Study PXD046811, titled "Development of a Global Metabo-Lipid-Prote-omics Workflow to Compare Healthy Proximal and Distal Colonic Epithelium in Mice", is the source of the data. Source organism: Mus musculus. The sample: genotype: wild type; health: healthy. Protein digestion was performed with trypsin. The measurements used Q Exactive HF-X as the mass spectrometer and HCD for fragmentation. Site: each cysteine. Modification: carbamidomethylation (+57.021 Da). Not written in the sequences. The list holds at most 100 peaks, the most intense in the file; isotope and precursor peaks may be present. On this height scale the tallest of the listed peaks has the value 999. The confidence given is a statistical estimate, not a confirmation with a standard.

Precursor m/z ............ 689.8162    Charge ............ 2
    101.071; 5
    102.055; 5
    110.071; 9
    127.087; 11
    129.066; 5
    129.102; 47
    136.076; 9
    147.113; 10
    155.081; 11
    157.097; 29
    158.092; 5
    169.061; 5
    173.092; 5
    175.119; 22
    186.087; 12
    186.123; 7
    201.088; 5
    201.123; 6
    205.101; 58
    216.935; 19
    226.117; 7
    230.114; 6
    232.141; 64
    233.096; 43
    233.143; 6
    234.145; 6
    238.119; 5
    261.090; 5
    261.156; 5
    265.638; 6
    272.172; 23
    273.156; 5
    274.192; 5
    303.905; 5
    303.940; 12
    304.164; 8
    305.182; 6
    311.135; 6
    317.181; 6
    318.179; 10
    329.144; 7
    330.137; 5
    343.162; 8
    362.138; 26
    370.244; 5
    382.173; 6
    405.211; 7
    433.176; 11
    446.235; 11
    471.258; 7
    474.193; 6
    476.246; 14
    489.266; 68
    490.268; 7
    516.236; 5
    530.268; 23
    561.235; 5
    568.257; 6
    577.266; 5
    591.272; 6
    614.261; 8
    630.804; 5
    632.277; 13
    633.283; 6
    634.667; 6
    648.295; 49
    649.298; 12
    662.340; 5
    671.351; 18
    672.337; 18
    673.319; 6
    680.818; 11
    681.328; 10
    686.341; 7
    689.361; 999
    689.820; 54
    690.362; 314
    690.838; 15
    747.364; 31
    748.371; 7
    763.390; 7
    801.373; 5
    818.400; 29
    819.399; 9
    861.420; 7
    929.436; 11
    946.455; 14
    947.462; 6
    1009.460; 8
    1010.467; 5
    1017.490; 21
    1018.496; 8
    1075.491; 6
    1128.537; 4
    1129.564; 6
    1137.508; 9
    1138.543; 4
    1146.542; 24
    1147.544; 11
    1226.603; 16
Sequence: TMEAQAVGDASGKN
Est. probability: 0.99
Alternatives: n/a
Modifications: none; Theoretical neutral mass: 1377.6194 Da; Matched intensity: 22%; Backbone bonds with an ion: 11 of 13; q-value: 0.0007; Measured neutral mass: 1377.618 Da; Peptide ends: one end was not made by the enzyme
Marked peaks: 101.071 (imm Q), 102.055 (imm E), 205.101 (a(2)), 233.096 (b(2)), 261.156 (y(2)), 273.156 (int. SGK), 311.135 (int. EAQ-H2O), 318.179 (y(3)), 329.144 (int. EAQ), 343.162 (int. AVGD), 362.138 (b(3)), 405.211 (y(4)), 433.176 (b(4)), 476.246 (y(5)), 561.235 (b(5)), 591.272 (y(6)), 614.261 (b(6)-H2O), 632.277 (b(6)), 633.283 (b(6) isotope), 648.295 (y(7)), 649.298 (y(7) isotope), 680.818 (parent-H2O^2+), 689.820 (parent^2+), 747.364 (y(8)), 748.371 (y(8) isotope), 801.373 (y(9)-NH3), 818.400 (y(9)), 819.399 (y(9) isotope), 929.436 (y(10)-NH3), 946.455 (y(10)), 947.462 (y(10) isotope), 1017.490 (y(11)), 1018.496 (y(11) isotope), 1128.537 (y(12)-H2O), 1146.542 (y(12)), 1147.544 (y(12) isotope)